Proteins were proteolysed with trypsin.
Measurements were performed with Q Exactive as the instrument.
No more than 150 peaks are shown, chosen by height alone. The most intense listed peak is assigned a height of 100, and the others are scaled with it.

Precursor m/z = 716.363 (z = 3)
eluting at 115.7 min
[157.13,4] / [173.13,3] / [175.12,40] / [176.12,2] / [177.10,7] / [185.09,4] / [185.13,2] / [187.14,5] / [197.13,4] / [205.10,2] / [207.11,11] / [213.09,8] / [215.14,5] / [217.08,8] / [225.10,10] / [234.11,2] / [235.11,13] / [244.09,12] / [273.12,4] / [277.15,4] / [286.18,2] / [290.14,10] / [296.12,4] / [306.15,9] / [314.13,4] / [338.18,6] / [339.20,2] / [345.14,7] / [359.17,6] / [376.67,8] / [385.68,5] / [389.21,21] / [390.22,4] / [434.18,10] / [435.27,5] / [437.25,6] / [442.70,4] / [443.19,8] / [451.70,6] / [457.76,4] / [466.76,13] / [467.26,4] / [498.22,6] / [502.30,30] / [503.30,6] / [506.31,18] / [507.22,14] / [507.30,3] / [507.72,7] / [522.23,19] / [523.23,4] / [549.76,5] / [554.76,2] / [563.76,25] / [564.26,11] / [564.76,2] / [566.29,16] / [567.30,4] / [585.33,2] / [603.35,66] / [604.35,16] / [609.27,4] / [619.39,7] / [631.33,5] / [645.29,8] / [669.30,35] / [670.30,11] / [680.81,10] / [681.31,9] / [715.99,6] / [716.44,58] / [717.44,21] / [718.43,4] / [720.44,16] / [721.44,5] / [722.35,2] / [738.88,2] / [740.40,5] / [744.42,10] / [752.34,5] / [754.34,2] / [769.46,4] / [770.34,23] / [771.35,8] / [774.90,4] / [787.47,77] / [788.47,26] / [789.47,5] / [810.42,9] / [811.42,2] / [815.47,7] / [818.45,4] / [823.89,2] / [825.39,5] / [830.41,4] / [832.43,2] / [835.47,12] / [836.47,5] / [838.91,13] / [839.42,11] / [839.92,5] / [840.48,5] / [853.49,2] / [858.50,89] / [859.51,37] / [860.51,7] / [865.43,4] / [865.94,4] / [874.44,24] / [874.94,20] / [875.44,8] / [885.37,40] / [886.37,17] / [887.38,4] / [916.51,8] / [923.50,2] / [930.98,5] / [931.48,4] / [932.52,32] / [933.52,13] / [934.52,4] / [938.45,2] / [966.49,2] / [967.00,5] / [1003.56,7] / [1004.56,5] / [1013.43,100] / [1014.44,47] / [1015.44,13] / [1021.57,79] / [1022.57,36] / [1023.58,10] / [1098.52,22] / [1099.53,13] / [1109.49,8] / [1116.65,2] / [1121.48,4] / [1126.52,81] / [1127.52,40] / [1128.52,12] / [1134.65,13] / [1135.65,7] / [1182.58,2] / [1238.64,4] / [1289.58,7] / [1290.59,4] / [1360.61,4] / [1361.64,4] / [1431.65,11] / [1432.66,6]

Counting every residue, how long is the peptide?
Residue count: 18.

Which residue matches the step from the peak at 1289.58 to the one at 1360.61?
The difference is 71.03, which corresponds to alanine (A), residue mass 71.04.

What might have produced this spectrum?
* RSDYFTDQLYAALTLVDR, confident, 99%

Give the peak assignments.
175.12: y1, 290.14: y2, 389.21: y3, 502.30: y4, 603.35: y5, 787.47: y7, 858.50: y8, 1021.57: y9, 1134.65: y10, 359.17: b3, 522.23: b4, 669.30: b5, 770.34: b6, 385.68: b6(2+), 885.37: b7, 443.19: b7(2+), 1013.43: b8, 507.22: b8(2+), 1126.52: b9, 563.76: b9(2+), 1289.58: b10, 645.29: b10(2+), 1360.61: b11, 680.81: b11(2+), 1431.65: b12, 273.12: y2-NH3, 585.33: y5-H2O, 769.46: y7-H2O, 1003.56: y9-H2O, 1116.65: y10-H2O, 752.34: b6-H2O, 376.67: b6-H2O(2+), 434.18: b7-H2O(2+), 498.22: b8-H2O(2+), 1109.49: b9-NH3, 554.76: b9-H2O(2+), 1098.52: a9, 157.13: internal AL-CO, 185.13: internal AL, 187.14: internal LT-CO, 197.13: internal LT-H2O, 207.11: internal YA-CO, 215.14: internal LT, 217.08: internal TD, 235.11: internal YA, 244.09: internal DQ, 277.15: internal LY, 286.18: internal ALT, 306.15: internal YAA, 345.14: internal TDQ, 176.12: y1+i, 390.22: y3+i, 503.30: y4+i, 507.72: b8(2+)+i, 523.23: b4+i, 564.26: b9(2+)+i, 564.76: b9(2+)+2i, 604.35: y5+i, 670.30: b5+i, 681.31: b11(2+)+i, 771.35: b6+i, 788.47: y7+i, 789.47: y7+2i, 859.51: y8+i, 860.51: y8+2i, 886.37: b7+i, 887.38: b7+2i, 1004.56: y9-H2O+i, 1014.44: b8+i, 1015.44: b8+2i, 1022.57: y9+i, 1023.58: y9+2i, 1099.53: a9+i, 1127.52: b9+i, 1128.52: b9+2i, 1135.65: y10+i, 1290.59: b10+i, 1432.66: b12+i